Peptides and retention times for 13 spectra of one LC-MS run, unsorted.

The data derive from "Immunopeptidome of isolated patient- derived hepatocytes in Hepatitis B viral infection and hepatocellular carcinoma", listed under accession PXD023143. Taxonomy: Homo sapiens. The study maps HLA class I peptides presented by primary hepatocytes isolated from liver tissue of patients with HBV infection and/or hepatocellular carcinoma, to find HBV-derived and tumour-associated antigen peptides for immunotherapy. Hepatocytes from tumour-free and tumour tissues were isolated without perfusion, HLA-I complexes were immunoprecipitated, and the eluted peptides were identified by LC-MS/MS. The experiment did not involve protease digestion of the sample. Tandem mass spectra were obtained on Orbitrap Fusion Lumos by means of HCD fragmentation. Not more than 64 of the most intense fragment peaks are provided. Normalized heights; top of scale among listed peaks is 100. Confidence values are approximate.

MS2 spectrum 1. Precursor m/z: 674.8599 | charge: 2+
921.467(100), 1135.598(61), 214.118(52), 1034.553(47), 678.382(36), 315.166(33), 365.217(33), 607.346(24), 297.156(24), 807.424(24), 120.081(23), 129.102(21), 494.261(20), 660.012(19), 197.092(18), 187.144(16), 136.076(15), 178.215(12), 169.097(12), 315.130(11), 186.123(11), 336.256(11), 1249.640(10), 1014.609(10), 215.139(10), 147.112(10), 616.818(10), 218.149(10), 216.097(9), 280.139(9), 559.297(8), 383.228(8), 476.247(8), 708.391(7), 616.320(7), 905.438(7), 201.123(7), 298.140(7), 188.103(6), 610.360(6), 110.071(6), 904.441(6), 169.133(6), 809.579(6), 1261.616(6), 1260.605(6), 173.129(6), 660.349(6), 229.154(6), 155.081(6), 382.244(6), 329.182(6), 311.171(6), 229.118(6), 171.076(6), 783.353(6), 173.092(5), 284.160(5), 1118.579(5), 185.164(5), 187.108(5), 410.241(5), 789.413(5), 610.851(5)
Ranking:
- VNTLNEALEFAK, probability 0.99
Interpreted peaks: y1+ 147.11; y2+ 218.15; y3+ 365.22; y4+ 494.26; y5+ 607.35; y6+ 678.38; y7+ 807.42; y8+ 921.47; y9+ 1034.55; y10+ 1135.60; y11+ 1249.64; b2+ 214.12; b3+ 315.17; y1-H2O+ 129.10; y2-NH3+ 201.12; y4-H2O+ 476.25; y7-H2O+ 789.41; y8-NH3+ 904.44; y10-NH3+ 1118.58; y10-H2O++ 559.30; y11-H2O++ 616.32; b2-NH3+ 197.09; b3-H2O+ 297.16; b3-NH3+ 298.14; b4-H2O+ 410.24; a2+ 186.12; int. TL-CO 187.14; int. NT-CO 188.10; int. TL 215.14; int. NT 216.10; int. NTL-H2O 311.17; int. NEA 315.13; int. NTL 329.18; imm F 120.08; y11-H2O++ M+1 616.82; y8-NH3+ M+1 905.44
RT (min): 73.1

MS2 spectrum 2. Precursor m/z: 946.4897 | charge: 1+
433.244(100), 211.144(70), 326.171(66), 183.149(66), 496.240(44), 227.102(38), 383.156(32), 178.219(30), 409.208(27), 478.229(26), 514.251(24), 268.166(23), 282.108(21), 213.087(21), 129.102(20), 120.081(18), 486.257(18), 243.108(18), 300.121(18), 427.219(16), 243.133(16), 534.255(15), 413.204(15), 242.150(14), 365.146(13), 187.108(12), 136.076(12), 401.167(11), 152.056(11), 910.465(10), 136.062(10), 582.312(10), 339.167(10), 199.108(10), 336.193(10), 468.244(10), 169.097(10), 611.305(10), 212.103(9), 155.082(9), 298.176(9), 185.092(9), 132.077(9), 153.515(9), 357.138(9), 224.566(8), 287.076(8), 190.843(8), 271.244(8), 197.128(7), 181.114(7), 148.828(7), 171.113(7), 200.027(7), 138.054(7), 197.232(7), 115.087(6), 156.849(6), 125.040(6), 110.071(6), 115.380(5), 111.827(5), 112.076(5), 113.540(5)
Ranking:
- LPDSTPLGF, probability 0.98
Interpreted peaks: y3+ 336.19; y4+ 433.24; b2+ 211.14; b3+ 326.17; b4+ 413.20; b5+ 514.25; b6+ 611.31; b5-H2O+ 496.24; a2+ 183.15; a3+ 298.18; a5+ 486.26; int. PLG 268.17; int. PDS-H2O 282.11; int. PDS 300.12; int. PDST 401.17; imm F 120.08
RT (min): 82.9

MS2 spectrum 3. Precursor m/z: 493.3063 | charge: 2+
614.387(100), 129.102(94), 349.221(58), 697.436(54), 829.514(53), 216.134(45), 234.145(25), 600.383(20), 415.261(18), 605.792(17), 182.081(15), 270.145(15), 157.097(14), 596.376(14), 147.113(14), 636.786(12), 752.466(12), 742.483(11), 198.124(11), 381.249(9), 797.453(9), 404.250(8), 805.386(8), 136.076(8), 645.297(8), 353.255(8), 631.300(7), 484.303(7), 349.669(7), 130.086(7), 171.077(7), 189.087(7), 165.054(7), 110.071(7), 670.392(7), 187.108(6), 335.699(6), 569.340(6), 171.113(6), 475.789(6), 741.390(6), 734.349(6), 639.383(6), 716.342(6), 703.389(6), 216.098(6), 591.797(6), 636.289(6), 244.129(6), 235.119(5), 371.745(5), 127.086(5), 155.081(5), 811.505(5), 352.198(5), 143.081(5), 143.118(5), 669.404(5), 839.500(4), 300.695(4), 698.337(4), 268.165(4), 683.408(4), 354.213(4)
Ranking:
- GVSKPIGISK, probability 0.99
Interpreted peaks: y1+ 147.11; y2+ 234.15; y4+ 404.25; y6+ 614.39; y7+ 742.48; y7++ 371.75; y8+ 829.51; y8++ 415.26; b2+ 157.10; b3+ 244.13; b7+ 639.38; b8+ 752.47; b9+ 839.50; y1-NH3+ 130.09; y6-H2O+ 596.38; y8-H2O+ 811.51; b4-H2O+ 354.21; a2+ 129.10; a3+ 216.13; precursor-H2O++ 484.30; int. IG-CO 143.12; int. IG 171.11; int. VS 187.11; int. PIG 268.17; int. PIGI 381.25
RT (min): 33.7

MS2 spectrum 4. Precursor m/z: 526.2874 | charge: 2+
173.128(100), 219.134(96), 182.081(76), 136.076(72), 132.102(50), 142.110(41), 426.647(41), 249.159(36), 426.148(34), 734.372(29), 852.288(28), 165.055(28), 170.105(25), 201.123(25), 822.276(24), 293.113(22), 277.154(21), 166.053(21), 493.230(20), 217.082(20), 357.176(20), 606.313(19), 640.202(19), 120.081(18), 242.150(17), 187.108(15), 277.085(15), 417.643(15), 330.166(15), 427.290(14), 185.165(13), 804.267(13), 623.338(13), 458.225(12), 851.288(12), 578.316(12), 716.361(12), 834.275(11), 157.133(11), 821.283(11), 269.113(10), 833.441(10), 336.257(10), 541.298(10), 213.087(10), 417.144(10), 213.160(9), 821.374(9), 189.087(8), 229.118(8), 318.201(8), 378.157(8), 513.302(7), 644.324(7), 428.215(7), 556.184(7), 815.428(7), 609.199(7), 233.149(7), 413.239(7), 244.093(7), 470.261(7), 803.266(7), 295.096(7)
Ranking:
- YLTDLQVSL, probability 0.99
Interpreted peaks: y1+ 132.10; y2+ 219.13; y3+ 318.20; b2+ 277.15; b4+ 493.23; b5+ 606.31; b6+ 734.37; b7+ 833.44; y2-H2O+ 201.12; b6-H2O+ 716.36; b7-H2O+ 815.43; a2+ 249.16; a5+ 578.32; int. LTD 330.17; int. DLQ 357.18; int. TDLQ 458.23; imm Y 136.08
RT (min): 87.3

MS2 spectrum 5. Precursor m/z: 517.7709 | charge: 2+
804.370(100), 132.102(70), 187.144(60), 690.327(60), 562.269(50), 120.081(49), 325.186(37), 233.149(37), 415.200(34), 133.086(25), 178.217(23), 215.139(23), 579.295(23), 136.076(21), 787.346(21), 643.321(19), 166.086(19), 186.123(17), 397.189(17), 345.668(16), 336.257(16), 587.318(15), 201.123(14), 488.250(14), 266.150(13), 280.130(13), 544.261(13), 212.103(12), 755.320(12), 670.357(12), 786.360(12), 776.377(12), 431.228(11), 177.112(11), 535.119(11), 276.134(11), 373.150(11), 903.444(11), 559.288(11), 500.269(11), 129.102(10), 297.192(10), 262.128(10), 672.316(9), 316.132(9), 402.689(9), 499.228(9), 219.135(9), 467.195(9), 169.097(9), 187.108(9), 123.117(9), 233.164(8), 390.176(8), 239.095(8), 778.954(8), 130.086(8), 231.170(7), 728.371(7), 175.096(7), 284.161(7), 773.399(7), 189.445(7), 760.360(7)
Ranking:
- MPSVFQNVL, probability 0.90
- PMSVFQNVL, probability 0.05
The peaks leave doubt about the order of one residue pair.
Interpreted peaks, taking the likeliest candidate: y1+ 132.10; y2+ 231.17; b3+ 316.13; b4+ 415.20; b5+ 562.27; b6+ 690.33; b7+ 804.37; b8+ 903.44; b4-H2O+ 397.19; b5-H2O+ 544.26; b6-H2O+ 672.32; b7-H2O+ 786.36; b7-NH3+ 787.35; a7+ 776.38; int. PSV-H2O 266.15; int. PSV 284.16; int. FQN 390.18; int. PSVF 431.23; int. PSVFQ 559.29; imm F 120.08
RT (min): 92.6

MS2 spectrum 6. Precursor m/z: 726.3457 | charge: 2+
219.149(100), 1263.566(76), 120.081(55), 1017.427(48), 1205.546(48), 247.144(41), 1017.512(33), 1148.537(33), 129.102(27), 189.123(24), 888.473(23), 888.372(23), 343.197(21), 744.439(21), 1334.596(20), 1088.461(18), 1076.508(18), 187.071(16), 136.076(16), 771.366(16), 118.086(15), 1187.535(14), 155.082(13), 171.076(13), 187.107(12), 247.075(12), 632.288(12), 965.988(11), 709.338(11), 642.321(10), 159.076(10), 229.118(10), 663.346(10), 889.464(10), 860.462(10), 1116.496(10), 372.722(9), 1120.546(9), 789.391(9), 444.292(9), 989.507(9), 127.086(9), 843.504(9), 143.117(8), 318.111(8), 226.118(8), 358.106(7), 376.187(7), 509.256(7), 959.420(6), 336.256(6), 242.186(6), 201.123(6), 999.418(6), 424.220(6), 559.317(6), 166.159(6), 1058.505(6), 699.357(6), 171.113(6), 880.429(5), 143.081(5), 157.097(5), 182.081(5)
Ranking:
- FVEGAREVEMDAV, probability 0.99
Interpreted peaks: y1+ 118.09; y2+ 189.12; y10+ 1076.51; y11+ 1205.55; b2+ 247.14; b3+ 376.19; b7+ 789.39; b9+ 1017.51; b9++ 509.26; b10+ 1148.54; b11+ 1263.57; b11++ 632.29; b12+ 1334.60; y2-H2O+ 171.11; y10-H2O+ 1058.51; y11-H2O+ 1187.54; a2+ 219.15; a9+ 989.51; a10+ 1120.55; int. EG-CO 159.08; int. EG 187.07; int. VE-CO 201.12; int. VE 229.12; int. MD 247.08; int. MDA 318.11; imm F 120.08
RT (min): 61.3

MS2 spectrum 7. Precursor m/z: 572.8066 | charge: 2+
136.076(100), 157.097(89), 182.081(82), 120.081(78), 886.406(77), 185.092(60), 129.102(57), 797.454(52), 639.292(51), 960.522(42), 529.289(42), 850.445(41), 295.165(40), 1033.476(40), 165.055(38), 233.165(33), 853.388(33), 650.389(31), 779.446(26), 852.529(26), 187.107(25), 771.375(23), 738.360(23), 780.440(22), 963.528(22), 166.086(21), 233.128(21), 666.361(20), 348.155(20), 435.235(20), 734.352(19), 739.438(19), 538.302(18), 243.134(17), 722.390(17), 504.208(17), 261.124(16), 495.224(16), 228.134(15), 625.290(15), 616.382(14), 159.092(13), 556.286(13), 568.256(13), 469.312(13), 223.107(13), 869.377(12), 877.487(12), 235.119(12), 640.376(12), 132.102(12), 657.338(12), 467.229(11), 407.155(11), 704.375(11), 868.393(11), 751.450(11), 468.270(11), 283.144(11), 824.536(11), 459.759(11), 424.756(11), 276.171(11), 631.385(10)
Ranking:
- SPYFKVQLY, probability 0.99
Interpreted peaks: y1+ 182.08; y2+ 295.17; y5+ 650.39; y6+ 797.45; y7+ 960.52; y8++ 529.29; b2+ 185.09; b3+ 348.16; b4+ 495.22; b6+ 722.39; b7+ 850.45; b8+ 963.53; b6-H2O+ 704.38; a2+ 157.10; a4+ 467.23; int. VQ 228.13; int. PY-CO 233.13; int. PY 261.12; int. FK 276.17; int. KVQL 469.31; int. YFKV 538.30; imm F 120.08; imm Y 136.08
Probable co-eluting peptide: IFDNTFSRF (2+), giving y1+ 166.09; y4+ 556.29; y5+ 657.34; y6+ 771.38; y7+ 886.41; y8+ 1033.48
RT (min): 75.7

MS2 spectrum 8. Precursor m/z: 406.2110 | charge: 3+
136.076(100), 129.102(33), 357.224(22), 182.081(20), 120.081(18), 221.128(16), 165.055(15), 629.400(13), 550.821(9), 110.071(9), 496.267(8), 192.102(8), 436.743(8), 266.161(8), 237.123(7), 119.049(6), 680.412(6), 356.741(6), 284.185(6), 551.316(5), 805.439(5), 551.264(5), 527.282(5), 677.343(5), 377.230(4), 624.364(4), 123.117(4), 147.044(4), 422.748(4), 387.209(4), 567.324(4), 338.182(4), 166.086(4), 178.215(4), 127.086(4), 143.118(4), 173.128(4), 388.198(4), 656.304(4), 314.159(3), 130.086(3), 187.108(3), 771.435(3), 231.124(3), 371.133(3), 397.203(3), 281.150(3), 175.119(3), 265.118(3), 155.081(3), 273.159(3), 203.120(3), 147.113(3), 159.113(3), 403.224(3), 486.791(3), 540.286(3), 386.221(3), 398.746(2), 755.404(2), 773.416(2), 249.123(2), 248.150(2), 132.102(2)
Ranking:
- YTFKHKMVY, probability 0.99
Interpreted peaks: y1+ 182.08; y2+ 281.15; y8++ 527.28; b2+ 265.12; b4+ 540.29; b5+ 677.34; b6+ 805.44; b6++ 403.22; a2+ 237.12; int. HKM 397.20; imm H 110.07; imm F 120.08; imm Y 136.08
RT (min): 43.4

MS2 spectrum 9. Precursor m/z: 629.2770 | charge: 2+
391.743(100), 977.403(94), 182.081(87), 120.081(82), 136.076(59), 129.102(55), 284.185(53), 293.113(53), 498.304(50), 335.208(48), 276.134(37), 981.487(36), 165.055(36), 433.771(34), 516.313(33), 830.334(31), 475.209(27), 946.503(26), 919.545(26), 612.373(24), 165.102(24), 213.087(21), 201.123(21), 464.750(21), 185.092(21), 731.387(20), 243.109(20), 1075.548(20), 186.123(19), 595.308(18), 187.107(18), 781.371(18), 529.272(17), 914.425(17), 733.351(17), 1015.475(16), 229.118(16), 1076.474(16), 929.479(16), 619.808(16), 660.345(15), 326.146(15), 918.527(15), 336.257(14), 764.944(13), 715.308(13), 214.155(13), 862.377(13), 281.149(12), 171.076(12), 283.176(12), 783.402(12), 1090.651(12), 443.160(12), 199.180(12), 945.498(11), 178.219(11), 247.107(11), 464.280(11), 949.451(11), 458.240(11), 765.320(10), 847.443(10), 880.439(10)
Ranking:
- DPMGKEGDFVY, probability 0.99
Interpreted peaks: y1+ 182.08; y2+ 281.15; y8+ 914.43; b2+ 213.09; b7+ 715.31; b8+ 830.33; b9+ 977.40; b10+ 1076.47; a2+ 185.09; imm F 120.08; imm Y 136.08
RT (min): 64.6

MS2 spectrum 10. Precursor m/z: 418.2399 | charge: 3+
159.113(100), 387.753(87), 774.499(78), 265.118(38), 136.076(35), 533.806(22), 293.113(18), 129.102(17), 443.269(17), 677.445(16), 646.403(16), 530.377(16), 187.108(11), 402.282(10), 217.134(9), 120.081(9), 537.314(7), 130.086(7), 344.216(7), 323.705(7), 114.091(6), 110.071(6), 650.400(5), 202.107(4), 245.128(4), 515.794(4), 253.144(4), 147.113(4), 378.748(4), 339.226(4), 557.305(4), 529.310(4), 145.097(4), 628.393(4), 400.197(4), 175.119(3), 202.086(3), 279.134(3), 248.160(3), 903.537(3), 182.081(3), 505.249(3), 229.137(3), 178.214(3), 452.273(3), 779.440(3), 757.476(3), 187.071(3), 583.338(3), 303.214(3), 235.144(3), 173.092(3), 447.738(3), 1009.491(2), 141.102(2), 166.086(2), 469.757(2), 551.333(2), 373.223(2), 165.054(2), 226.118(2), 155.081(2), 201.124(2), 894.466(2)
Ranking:
- SVYEPFKVRK, probability 0.99
Interpreted peaks: y1+ 147.11; y2+ 303.21; y3+ 402.28; y4+ 530.38; y5+ 677.45; y5++ 339.23; y6+ 774.50; y6++ 387.75; y7+ 903.54; y7++ 452.27; y8++ 533.81; y9++ 583.34; b2+ 187.11; y1-H2O+ 129.10; y1-NH3+ 130.09; y6-NH3+ 757.48; y7-H2O++ 443.27; a2+ 159.11; int. PF-CO 217.13; int. PF 245.13; int. YE-CO 265.12; int. YE 293.11; int. PFK 373.22; int. PFKVR 628.39; imm F 120.08; imm Y 136.08
RT (min): 44.5

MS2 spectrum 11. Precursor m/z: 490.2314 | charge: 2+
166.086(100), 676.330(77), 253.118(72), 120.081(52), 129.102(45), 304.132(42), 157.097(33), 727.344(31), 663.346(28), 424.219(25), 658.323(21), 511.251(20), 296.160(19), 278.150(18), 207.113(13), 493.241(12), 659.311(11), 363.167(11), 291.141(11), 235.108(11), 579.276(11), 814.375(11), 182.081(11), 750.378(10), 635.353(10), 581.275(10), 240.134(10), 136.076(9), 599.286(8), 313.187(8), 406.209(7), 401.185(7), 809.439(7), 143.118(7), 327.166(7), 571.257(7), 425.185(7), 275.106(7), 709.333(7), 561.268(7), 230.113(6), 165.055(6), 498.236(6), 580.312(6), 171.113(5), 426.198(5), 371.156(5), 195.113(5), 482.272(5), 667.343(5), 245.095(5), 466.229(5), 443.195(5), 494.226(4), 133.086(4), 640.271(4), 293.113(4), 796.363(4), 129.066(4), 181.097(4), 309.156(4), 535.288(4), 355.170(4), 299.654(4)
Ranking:
- GVM[+15.9949]PPTQSF, probability 0.99
Interpreted peaks: y1+ 166.09; y2+ 253.12; y5+ 579.28; y6+ 676.33; b2+ 157.10; b3+ 304.13; b4+ 401.19; b5+ 498.24; b6+ 599.29; b7+ 727.34; b8+ 814.38; y2-H2O+ 235.11; y3-H2O+ 363.17; y5-H2O+ 561.27; y6-H2O+ 658.32; b3-CH4SO+ 240.13; b6-CH4SO+ 535.29; b6-H2O+ 581.28; b7-CH4SO+ 663.35; b7-H2O+ 709.33; b8-CH4SO+ 750.38; b8-H2O+ 796.36; a2+ 129.10; int. PP 195.11; int. TQ 230.11; int. M[+15.9949]P 245.10; int. PPT-H2O 278.15; int. PPT 296.16; int. PTQ-H2O 309.16; int. PTQ 327.17; int. PPTQ 424.22; int. M[+15.9949]PPT 443.20; int. PPTQS 511.25; imm F 120.08
RT (min): 57.6

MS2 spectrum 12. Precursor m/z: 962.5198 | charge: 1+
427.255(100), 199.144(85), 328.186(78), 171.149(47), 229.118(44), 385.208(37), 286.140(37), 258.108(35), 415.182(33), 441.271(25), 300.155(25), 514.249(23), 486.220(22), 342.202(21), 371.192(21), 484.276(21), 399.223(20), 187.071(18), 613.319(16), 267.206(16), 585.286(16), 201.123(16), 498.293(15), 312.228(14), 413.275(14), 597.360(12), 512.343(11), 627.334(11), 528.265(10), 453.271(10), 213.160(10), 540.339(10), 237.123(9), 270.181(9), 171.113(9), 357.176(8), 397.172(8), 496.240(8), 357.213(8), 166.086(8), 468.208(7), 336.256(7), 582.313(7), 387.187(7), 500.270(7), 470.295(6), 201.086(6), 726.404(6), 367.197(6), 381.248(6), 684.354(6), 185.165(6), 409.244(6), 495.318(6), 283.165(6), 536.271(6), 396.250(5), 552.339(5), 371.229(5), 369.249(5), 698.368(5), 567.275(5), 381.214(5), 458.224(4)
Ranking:
- VVIDLGEAF, probability 0.99
Interpreted peaks: y1+ 166.09; y2+ 237.12; y5+ 536.27; b2+ 199.14; b3+ 312.23; b4+ 427.26; b5+ 540.34; b6+ 597.36; b7+ 726.40; b4-H2O+ 409.24; a2+ 171.15; a5+ 512.34; int. GEA 258.11; int. DLG 286.14; int. LGE 300.16; int. VID 328.19; int. IDL 342.20; int. LGEA 371.19; int. IDLG 399.22; int. DLGE 415.18; int. VIDL 441.27
RT (min): 91.1

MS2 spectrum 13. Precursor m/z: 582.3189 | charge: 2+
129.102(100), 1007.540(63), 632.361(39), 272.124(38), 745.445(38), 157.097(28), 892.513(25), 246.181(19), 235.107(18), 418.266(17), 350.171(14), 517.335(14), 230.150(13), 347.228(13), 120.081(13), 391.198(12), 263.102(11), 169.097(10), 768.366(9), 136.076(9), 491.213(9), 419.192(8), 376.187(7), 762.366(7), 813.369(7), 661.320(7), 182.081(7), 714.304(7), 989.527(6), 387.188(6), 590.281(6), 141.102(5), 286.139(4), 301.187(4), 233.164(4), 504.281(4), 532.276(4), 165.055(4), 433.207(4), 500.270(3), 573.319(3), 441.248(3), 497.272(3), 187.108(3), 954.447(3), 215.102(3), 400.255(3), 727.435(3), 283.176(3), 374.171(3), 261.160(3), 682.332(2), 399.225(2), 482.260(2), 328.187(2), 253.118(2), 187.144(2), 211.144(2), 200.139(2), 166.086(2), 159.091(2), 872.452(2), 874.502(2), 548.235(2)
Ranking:
- GVDFIDVATKV, probability 0.99
Interpreted peaks: y2+ 246.18; y3+ 347.23; y4+ 418.27; y5+ 517.34; y6+ 632.36; y7+ 745.45; y8+ 892.51; y9+ 1007.54; b2+ 157.10; b3+ 272.12; b4+ 419.19; b5+ 532.28; y4-H2O+ 400.26; y7-H2O+ 727.44; y8-H2O+ 874.50; y9-H2O+ 989.53; a2+ 129.10; a4+ 391.20; a5+ 504.28; precursor-H2O++ 573.32; int. VD-CO 187.11; int. VD 215.10; int. TK 230.15; int. FI-CO 233.16; int. DF-CO 235.11; int. FI 261.16; int. DF 263.10; int. ATK-H2O 283.18; int. DVA 286.14; int. ATK 301.19; int. IDV 328.19; int. DFI 376.19; int. DVAT 387.19; int. IDVA 399.23; int. DFID 491.21; imm F 120.08
RT (min): 80.0